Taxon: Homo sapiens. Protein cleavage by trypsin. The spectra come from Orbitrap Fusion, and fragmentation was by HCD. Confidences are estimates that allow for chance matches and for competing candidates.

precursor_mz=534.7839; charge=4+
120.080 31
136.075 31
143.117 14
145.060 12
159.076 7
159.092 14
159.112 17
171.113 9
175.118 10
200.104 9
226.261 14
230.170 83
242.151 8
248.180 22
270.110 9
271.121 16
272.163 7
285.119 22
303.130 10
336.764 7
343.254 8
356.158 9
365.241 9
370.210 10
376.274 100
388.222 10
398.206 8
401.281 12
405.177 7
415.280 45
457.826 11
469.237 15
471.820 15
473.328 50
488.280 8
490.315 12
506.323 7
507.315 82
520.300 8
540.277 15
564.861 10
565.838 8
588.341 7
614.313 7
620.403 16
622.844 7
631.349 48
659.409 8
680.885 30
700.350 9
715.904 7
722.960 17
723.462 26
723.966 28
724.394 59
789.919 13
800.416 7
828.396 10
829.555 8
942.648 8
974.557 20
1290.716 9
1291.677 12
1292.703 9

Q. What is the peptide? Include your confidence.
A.
#1 SGTGIAAMSVMRPEQIMK(+229.16) (0.99)

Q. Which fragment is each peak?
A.
145.060: b2
230.170: intact tag
242.151: internal GIA
285.119: b4-H2O
303.130: b4
376.274: y1
398.206: b5-H2O
469.237: b6-H2O
507.315: y2
540.277: b7-H2O
565.838: y7^2
620.403: y3
622.844: y8-NH3^2
631.349: y8^2
680.885: y9^2
724.394: y10^2
789.919: y11^2
974.557: y6

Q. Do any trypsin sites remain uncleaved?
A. Count: 0.

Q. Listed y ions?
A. y1, y2, y3, y6, y7, y8, y9, y10 and y11.

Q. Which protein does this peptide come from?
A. V-type proton ATPase 16 kDa proteolipid subunit c (ATP6V0C, P27449), residues 37 to 54.

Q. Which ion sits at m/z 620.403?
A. The peak at m/z 620.403 is the ion y3, which here means the last 3 residues (IMK), charge 1+.